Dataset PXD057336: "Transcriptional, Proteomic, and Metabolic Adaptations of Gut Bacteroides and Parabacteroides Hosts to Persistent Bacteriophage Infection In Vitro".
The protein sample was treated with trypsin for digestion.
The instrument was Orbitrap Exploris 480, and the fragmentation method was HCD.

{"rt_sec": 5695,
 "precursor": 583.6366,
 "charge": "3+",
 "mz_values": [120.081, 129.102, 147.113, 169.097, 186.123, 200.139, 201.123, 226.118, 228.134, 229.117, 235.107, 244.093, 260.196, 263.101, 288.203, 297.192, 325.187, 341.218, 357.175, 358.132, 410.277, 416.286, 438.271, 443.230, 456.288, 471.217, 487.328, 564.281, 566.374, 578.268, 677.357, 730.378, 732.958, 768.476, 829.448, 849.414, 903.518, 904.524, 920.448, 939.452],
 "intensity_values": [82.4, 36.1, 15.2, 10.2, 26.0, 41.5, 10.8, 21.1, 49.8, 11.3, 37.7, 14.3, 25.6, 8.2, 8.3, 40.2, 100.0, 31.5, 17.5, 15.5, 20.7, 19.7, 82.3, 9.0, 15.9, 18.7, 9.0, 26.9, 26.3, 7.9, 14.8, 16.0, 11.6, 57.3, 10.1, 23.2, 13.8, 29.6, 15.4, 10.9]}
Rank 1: IKVEEMVAGDIGC[Carbamidomethyl]TVK 90%
Formula: C74H129N19O25S2; Error: +1.8 ppm; Measured neutral mass: 1747.888 Da
Fragment ions: y1 at 147.113; y5 at 564.281; y8 at 849.414; y9 at 920.448; b6 at 730.378; b7 at 829.448; y1-H2O at 129.102